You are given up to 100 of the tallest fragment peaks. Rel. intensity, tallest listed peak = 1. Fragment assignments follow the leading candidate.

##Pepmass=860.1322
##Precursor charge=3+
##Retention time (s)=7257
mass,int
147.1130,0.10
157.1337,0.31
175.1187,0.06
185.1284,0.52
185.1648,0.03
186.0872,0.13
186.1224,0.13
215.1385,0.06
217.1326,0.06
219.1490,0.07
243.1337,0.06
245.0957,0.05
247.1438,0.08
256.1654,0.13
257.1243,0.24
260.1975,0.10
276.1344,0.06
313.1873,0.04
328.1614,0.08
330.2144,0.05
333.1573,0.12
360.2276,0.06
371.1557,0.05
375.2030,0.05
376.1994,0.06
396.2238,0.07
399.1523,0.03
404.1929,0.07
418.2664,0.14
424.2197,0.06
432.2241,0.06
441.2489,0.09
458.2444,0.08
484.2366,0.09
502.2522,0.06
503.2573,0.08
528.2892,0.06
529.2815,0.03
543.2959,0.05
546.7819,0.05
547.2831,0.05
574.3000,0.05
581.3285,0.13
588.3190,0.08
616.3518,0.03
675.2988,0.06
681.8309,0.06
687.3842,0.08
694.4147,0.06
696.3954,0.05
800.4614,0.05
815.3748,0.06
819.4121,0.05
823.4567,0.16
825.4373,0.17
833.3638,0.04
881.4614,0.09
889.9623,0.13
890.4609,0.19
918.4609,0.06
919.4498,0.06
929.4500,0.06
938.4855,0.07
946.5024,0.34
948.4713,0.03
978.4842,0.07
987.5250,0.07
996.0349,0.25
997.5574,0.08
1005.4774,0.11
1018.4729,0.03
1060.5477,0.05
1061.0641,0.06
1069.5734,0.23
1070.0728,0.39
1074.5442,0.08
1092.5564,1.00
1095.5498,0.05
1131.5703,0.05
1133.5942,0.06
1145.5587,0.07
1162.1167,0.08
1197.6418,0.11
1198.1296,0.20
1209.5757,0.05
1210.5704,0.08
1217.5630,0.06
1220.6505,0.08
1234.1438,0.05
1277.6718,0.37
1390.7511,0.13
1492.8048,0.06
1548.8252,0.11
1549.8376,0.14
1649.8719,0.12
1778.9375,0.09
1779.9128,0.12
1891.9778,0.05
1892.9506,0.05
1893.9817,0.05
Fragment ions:
y1	147.1130
a2	157.1337
b2	185.1284
internal-GQ	186.0872
internal-GK	186.1224
internal-TI	215.1385
internal-FV-CO	219.1490
internal-IE	243.1337
internal-FV	247.1438
b3	256.1654
internal-AGQ	257.1243
y2	260.1975
internal-QF	276.1344
b4	313.1873
internal-AAGQ	328.1614
internal-GQF	333.1573
internal-FVI	360.2276
internal-QFV	375.2030
internal-PGDE	399.1523
internal-AGQF	404.1929
y4	418.2664
b5-NH3	424.2197
internal-GQFV	432.2241
b5	441.2489
y10(2+)	546.7819
y10(2+) isotope	547.2831
y5	581.3285
b6	588.3190
internal-PGDELY	675.2988
b7	687.3842
y6	694.4147
b8	800.4614
y7	823.4567
y16(2+)	825.4373
y17(2+)	889.9623
y17(2+) isotope	890.4609
y8	938.4855
y18(2+)	946.5024
y9-NH3	978.4842
y19-NH3(2+)	987.5250
y19(2+)	996.0349
y20-NH3(2+)	1061.0641
y20(2+)	1069.5734
y20(2+) isotope	1070.0728
y10-H2O	1074.5442
y10	1092.5564
y21(2+)	1133.5942
y22(2+)	1162.1167
y23(2+)	1197.6418
y11	1220.6505
y12	1277.6718
y13	1390.7511
y15	1548.8252
y15 isotope	1549.8376
y16	1649.8719
Ranking:
1. LAAGQFVIETGTIGKPGDELYGTIK	99%
Modifications: none; Calculated monoisotopic mass: 2577.3690 Da; Precursor mass error: +2.2 ppm; Backbone bonds with an ion: 20 of 24; Measured neutral mass: 2577.375 Da

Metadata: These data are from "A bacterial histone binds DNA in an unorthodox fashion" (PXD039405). Experimental condition: organism: Bdellovibrio bacteriovorus; material: cells; extract: whole cell extract; method: Q Exactive, HCD, 120 min gradient. Proteins were proteolysed with trypsin. Ions fragmented via HCD.